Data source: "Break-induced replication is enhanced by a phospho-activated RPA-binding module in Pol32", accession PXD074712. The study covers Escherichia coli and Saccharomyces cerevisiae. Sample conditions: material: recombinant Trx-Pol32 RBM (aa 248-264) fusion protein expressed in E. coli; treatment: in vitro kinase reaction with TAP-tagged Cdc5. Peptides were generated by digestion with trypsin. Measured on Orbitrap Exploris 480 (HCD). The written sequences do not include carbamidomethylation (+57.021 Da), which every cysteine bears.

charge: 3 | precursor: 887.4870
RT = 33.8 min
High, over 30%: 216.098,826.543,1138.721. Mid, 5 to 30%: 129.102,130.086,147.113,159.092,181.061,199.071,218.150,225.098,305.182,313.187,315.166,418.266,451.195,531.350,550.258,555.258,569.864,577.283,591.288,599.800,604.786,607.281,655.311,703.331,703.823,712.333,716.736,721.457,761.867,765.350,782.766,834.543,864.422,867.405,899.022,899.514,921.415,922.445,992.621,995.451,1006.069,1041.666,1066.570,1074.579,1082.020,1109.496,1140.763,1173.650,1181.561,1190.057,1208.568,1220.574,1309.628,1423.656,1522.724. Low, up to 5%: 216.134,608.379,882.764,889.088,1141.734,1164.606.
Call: SQVPTHDVGPYQNVPSKPVVILSAK
ID confidence: 0.99
Modified residues: none
Molecular formula: C120H194N32O36
Error: +2.2 ppm
Share of listed intensity explained: 70%
Bond coverage: 16 of 24
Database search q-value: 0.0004
Protein's organism: Escherichia coli
Order taken from the database: S1-Q2, P4-H6, G9-Y11, S16-K17, P18-V20
Matched peaks: y1-H2O at 129.102, y1-NH3 at 130.086, y1 at 147.113, b2-NH3 at 199.071, b2 at 216.098, internal-SK at 216.134, y2 at 218.150, y3 at 305.182, internal-PSK at 313.187, b3 at 315.166, y4 at 418.266, internal-PTHD at 451.195, y5 at 531.350, internal-PTHDV at 550.258, y11²⁺ at 569.864, b11²⁺ at 591.288, internal-PTHDVG at 607.281, internal-PSKPVV at 608.379, b12²⁺ at 655.311, b13-H2O²⁺ at 703.331, b13-NH3²⁺ at 703.823, b13²⁺ at 712.333, b14²⁺ at 761.867, b7 at 765.350, y22³⁺ at 782.766, y8 at 826.543, b8 at 864.422, y17²⁺ at 899.022, y19²⁺ at 1006.069, y10 at 1041.666, y11 at 1138.721, y22²⁺ at 1173.650, b11 at 1181.561, b12 at 1309.628, b13 at 1423.656, b14 at 1522.724